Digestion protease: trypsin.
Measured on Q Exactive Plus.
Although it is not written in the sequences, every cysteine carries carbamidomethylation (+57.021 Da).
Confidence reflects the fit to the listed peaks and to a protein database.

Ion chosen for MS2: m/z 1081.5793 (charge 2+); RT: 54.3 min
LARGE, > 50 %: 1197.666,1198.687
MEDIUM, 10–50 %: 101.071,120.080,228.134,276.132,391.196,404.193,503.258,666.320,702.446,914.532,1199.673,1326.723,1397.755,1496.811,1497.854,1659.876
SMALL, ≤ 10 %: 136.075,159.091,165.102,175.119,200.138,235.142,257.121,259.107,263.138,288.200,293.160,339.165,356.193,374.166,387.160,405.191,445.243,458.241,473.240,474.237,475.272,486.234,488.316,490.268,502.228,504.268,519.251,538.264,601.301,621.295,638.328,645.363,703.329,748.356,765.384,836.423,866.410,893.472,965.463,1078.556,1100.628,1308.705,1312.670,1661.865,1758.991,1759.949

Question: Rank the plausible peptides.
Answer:
#1 FQQVYVAEPSVPDTISILR (prob. 99%)

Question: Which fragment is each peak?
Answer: 175.119 (y1), 288.200 (y2), 488.316 (y4), 702.446 (y6), 914.532 (y8), 1100.628 (y10), 1197.666 (y11), 1326.723 (y12), 1397.755 (y13), 1496.811 (y14), 1659.876 (y15), 1758.991 (y16), 276.132 (b2), 404.193 (b3), 503.258 (b4), 666.320 (b5), 765.384 (b6), 836.423 (b7), 965.463 (b8), 1308.705 (y12-H2O), 259.107 (b2-NH3), 387.160 (b3-NH3), 486.234 (b4-NH3), 748.356 (b6-NH3), 638.328 (a5), 200.138 (int(QV-CO)), 228.134 (int(QV)), 235.142 (int(VY-CO)), 257.121 (int(QQ)), 263.138 (int(VY)), 356.193 (int(QQV)), 391.196 (int(QVY)), 519.251 (int(QQVY)), 101.071 (Imm-Q), 120.080 (Imm-F), 136.075 (Imm-Y)

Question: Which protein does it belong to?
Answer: Chaperone protein ClpB1 (CLPB1, P42730), residues 334 to 352 (not unique: other genes encoding it, 1).

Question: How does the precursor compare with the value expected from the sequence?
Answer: theoretical_mz=1081.5782; error=+1.0 ppm.